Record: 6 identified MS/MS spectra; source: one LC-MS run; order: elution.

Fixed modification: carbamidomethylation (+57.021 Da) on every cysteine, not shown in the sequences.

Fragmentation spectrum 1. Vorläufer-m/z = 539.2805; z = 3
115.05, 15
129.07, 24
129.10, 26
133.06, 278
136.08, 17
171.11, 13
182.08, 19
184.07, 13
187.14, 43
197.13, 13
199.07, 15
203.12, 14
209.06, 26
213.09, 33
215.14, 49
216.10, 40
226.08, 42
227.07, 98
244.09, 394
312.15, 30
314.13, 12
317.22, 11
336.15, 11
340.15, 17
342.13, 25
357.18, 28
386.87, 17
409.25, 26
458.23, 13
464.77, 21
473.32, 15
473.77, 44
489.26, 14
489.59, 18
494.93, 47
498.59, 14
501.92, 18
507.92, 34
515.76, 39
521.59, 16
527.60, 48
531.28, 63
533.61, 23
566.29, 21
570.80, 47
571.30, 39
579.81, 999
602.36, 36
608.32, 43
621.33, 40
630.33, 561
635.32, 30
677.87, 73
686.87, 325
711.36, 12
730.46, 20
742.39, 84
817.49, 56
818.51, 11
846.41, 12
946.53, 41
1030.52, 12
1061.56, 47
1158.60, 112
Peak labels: 317.22 (y3) | 473.32 (y4) | 602.36 (y5) | 730.46 (y6) | 817.49 (y7) | 409.25 (y7^2) | 946.53 (y8) | 473.77 (y8^2) | 1061.56 (y9) | 531.28 (y9^2) | 1158.60 (y10) | 579.81 (y10^2) | 630.33 (y11^2) | 686.87 (y12^2) | 244.09 (b2) | 357.18 (b3) | 458.23 (b4) | 129.10 (y1-H2O) | 464.77 (y8-H2O^2) | 570.80 (y10-H2O^2) | 571.30 (y10-NH3^2) | 621.33 (y11-H2O^2) | 677.87 (y12-H2O^2) | 742.39 (y13-NH3^2) | 226.08 (b2-H2O) | 227.07 (b2-NH3) | 340.15 (b3-NH3) | 216.10 (a2) | 533.61 (parent-NH3^3) | 171.11 (LG internal) | 187.14 (LT-CO internal) | 197.13 (LT-H2O internal) | 213.09 (PD internal) | 215.14 (LT internal) | 314.13 (TPD internal) | 342.13 (PDE internal)
Sequence: DQLTPDESKERLGK
Confidence: secure
Backbone bonds with an ion: 10 of 13; Protein: Reticulocalbin-1 (RCN1, Q15293); Protein's organism: Homo sapiens

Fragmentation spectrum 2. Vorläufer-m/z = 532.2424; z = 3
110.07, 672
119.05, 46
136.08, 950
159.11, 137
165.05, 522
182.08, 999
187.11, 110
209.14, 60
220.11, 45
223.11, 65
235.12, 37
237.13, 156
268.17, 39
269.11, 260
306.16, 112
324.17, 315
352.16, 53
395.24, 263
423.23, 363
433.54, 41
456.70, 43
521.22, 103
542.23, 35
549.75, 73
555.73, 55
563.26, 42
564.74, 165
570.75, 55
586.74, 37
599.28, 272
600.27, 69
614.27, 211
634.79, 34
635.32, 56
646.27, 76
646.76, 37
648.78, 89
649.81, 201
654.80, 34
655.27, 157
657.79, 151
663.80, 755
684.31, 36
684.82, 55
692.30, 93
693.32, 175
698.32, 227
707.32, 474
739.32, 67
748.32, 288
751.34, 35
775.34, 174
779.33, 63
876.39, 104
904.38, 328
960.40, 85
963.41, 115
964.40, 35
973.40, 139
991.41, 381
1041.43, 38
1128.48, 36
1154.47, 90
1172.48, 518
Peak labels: 182.08 (y1) | 269.11 (y2) | 960.40 (y7) | 1172.48 (y9) | 586.74 (y9^2) | 655.27 (y10^2) | 748.32 (y12^2) | 187.11 (b2) | 423.23 (b4) | 599.28 (b10^2) | 663.80 (b11^2) | 707.32 (b12^2) | 779.33 (y6-H2O) | 1154.47 (y9-H2O) | 646.27 (y10-H2O^2) | 646.76 (y10-NH3^2) | 739.32 (y12-H2O^2) | 268.17 (b3-H2O) | 654.80 (b11-H2O^2) | 698.32 (b12-H2O^2) | 159.11 (a2) | 395.24 (a4) | 209.14 (VH-CO internal) | 235.12 (HP internal) | 237.13 (VH internal) | 306.16 (SVH-H2O internal) | 324.17 (SVH internal) | 563.26 (DYRQ internal) | 775.34 (PDYRQD internal) | 110.07 (Imm-H) | 136.08 (Imm-Y)
Sequence: VSVHPDYRQDESY
Confidence: secure
Backbone bonds with an ion: 8 of 12; Protein: Complement C1r subcomponent (C1R, P00736); Protein's organism: Homo sapiens

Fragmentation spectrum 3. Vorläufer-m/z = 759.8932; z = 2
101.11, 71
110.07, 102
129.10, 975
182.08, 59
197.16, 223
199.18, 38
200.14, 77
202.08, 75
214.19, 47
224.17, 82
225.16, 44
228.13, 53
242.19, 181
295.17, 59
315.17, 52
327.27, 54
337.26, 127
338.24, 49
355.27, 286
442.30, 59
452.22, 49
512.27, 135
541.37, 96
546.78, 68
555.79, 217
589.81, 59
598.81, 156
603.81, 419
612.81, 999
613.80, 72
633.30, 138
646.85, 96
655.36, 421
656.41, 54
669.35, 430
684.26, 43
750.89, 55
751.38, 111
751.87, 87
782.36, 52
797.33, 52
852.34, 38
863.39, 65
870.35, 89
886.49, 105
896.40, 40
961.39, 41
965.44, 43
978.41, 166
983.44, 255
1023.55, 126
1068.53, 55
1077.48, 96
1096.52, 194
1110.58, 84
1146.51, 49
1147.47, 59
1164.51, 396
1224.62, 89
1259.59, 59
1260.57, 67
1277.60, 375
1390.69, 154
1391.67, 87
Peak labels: 182.08 (y1) | 295.17 (y2) | 633.30 (y5) | 863.39 (y7) | 978.41 (y8) | 1077.48 (y9) | 1164.51 (y10) | 1277.60 (y11) | 1390.69 (y12) | 242.19 (b2) | 355.27 (b3) | 442.30 (b4) | 541.37 (b5) | 886.49 (b8) | 1023.55 (b9) | 512.27 (b9^2) | 1110.58 (b10) | 555.79 (b10^2) | 1224.62 (b11) | 612.81 (b11^2) | 669.35 (b12^2) | 961.39 (y8-NH3) | 1146.51 (y10-H2O) | 1147.47 (y10-NH3) | 1259.59 (y11-H2O) | 1260.57 (y11-NH3) | 224.17 (b2-H2O) | 225.16 (b2-NH3) | 337.26 (b3-H2O) | 338.24 (b3-NH3) | 546.78 (b10-H2O^2) | 603.81 (b11-H2O^2) | 101.11 (a1) | 214.19 (a2) | 327.27 (a3) | 750.89 (parent-H2O^2) | 751.38 (parent-NH3^2) | 200.14 (NI-CO internal) | 202.08 (SN internal) | 228.13 (NI internal) | 315.17 (SNI internal) | 452.22 (HSNI internal) | 110.07 (Imm-H)
Sequence: KLISVDTEHSNIY
Confidence: secure
Backbone bonds with an ion: 11 of 12; Protein: Ceruloplasmin (CP, P00450); Protein's organism: Homo sapiens

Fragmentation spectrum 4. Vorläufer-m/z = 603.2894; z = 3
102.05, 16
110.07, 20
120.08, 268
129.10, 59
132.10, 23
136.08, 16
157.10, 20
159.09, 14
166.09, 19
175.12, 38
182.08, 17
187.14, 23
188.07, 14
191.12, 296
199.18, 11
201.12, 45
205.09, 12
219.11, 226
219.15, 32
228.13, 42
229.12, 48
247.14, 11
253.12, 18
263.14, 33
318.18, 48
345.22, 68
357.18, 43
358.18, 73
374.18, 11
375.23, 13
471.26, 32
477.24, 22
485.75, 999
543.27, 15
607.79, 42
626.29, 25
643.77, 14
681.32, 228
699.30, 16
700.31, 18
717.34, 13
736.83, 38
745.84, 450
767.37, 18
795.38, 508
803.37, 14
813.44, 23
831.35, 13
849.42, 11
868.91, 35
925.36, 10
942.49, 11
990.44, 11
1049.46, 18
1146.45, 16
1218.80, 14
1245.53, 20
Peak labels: 175.12 (y1) | 345.22 (y3) | 717.34 (y7) | 485.75 (y9^2) | 543.27 (y10^2) | 607.79 (y11^2) | 681.32 (y12^2) | 745.84 (y13^2) | 795.38 (y14^2) | 868.91 (y15^2) | 219.11 (b2) | 318.18 (b3) | 477.24 (y9-NH3^2) | 736.83 (y13-H2O^2) | 191.12 (a2) | 201.12 (VE-CO internal) | 219.15 (FV-CO internal) | 229.12 (VE internal) | 247.14 (FV internal) | 357.18 (ADAV internal) | 626.29 (PRDAAD internal) | 102.05 (Imm-E) | 120.08 (Imm-F)
Sequence: AFVEFEDPRDAADAVR
Confidence: secure
Backbone bonds with an ion: 10 of 15; Protein: Serine/arginine-rich splicing factor 3 (SRSF3, P84103); Protein's organism: Homo sapiens

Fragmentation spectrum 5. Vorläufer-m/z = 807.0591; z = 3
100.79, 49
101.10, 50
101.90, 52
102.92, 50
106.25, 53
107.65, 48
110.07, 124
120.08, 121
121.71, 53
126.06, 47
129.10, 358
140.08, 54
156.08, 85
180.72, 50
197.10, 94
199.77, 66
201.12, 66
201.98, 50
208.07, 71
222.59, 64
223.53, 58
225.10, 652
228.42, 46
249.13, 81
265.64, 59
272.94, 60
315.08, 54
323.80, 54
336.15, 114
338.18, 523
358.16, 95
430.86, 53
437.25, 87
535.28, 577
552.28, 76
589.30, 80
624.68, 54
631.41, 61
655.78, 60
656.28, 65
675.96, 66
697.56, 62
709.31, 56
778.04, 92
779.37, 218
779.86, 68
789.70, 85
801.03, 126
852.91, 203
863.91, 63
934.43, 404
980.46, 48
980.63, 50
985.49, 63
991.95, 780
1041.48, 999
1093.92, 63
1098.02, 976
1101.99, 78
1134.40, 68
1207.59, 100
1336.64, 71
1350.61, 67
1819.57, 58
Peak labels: 535.28 (y10^2) | 779.37 (y14^2) | 852.91 (y15^2) | 934.43 (y16^2) | 991.95 (y17^2) | 1041.48 (y18^2) | 1098.02 (y19^2) | 778.04 (y20^3) | 225.10 (b2) | 338.18 (b3) | 437.25 (b4) | 552.28 (b5) | 1350.61 (b11) | 197.10 (a2) | 801.03 (parent-H2O^3) | 110.07 (Imm-H) | 120.08 (Imm-F)
Sequence: SHLVDYFPEFDGPQRDAQAAR
Confidence: probable
Backbone bonds with an ion: 8 of 20; Protein: Guanine nucleotide-binding protein subunit alpha-11 (GNA11, P29992); Protein's organism: Homo sapiens

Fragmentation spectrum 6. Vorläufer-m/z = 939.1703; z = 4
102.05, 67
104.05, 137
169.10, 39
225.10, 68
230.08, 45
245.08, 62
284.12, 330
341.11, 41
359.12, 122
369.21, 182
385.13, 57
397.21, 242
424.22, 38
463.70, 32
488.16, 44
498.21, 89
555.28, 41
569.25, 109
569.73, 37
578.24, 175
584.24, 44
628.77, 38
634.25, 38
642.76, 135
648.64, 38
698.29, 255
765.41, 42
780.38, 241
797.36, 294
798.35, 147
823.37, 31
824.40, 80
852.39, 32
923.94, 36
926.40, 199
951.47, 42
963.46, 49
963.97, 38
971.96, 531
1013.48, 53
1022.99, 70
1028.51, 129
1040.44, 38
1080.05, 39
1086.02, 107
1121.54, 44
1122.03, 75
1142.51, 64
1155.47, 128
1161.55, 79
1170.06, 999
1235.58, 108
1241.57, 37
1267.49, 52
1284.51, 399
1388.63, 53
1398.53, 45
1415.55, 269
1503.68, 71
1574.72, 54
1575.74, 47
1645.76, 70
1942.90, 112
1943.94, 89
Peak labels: 424.22 (y3) | 584.24 (y4) | 798.35 (y6) | 1013.48 (y8) | 1142.51 (y9) | 1241.57 (y10) | 1388.63 (y11) | 1503.68 (y12) | 1574.72 (y13) | 1645.76 (y14) | 823.37 (y14^2) | 1942.90 (y17) | 971.96 (y17^2) | 1028.51 (y18^2) | 1086.02 (y19^2) | 1121.54 (y20^2) | 1170.06 (y21^2) | 780.38 (y21^3) | 1235.58 (y22^2) | 225.10 (b2) | 385.13 (b3) | 498.21 (b4) | 569.25 (b5) | 698.29 (b6) | 797.36 (b7) | 926.40 (b8) | 463.70 (b8^2) | 1040.44 (b9) | 1155.47 (b10) | 578.24 (b10^2) | 1284.51 (b11) | 642.76 (b11^2) | 1415.55 (b12) | 963.46 (y17-NH3^2) | 1161.55 (y21-NH3^2) | 569.73 (b10-NH3^2) | 1267.49 (b11-NH3) | 634.25 (b11-NH3^2) | 1398.53 (b12-NH3) | 169.10 (PA internal) | 230.08 (ND internal) | 245.08 (DE internal) | 284.12 (PAD internal) | 341.11 (END-H2O internal) | 359.12 (END internal) | 369.21 (PSLA internal) | 397.21 (PADL internal) | 488.16 (ENDE internal) | 555.28 (PSLAAD internal) | 102.05 (Imm-E) | 104.05 (Imm-M) | 1122.03 (y20^2+i)
Sequence: SHCIAEVENDEMPADLPSLAADFVESKDVCKNY
Confidence: secure
Backbone bonds with an ion: 25 of 32; Protein: Albumin (ALB, P02768); Protein's organism: Homo sapiens

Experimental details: organism=Homo sapiens. Precursor fragmentation: HCD.